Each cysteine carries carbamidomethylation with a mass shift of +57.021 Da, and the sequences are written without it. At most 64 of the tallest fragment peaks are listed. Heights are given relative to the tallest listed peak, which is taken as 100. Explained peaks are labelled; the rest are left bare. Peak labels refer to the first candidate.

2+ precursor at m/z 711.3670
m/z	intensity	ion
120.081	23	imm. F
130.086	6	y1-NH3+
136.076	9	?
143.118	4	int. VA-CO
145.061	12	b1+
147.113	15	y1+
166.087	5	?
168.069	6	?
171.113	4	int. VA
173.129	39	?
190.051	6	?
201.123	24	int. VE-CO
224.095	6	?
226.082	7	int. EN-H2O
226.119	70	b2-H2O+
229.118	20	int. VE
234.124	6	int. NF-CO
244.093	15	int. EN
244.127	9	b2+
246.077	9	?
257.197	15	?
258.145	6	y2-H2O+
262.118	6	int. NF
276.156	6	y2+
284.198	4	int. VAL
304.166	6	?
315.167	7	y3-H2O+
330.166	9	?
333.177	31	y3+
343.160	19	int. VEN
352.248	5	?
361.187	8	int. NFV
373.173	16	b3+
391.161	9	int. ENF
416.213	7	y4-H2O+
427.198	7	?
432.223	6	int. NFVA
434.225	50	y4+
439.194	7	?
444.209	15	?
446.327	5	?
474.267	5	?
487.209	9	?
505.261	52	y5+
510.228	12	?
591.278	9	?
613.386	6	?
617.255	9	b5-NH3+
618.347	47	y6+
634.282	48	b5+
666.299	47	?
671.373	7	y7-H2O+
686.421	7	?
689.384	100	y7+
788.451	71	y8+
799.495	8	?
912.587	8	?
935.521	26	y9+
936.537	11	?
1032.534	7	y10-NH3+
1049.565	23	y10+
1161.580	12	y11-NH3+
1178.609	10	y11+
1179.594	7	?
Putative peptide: [Carbamyl]-TVENFVALATGEK
How sure: fairly high
Alternative assignments: none in contention
Modified residues: carbamylation on the N-terminus | Molecular formula: C62H100N16O22 | Monoisotopic mass: 1420.7198 Da | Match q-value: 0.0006 | Precursor neutral mass: 1420.719 Da | Residues the ladder does not order: none

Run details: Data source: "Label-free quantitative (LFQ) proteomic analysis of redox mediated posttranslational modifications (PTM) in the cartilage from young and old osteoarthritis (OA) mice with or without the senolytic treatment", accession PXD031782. Species of origin: Mus musculus. Conditions of this sample: strain: C57BL/6; material: knee joint cartilage; health: osteoarthritis (anterior cruciate ligament transection). The protease here was trypsin. Measured on Q Exactive HF.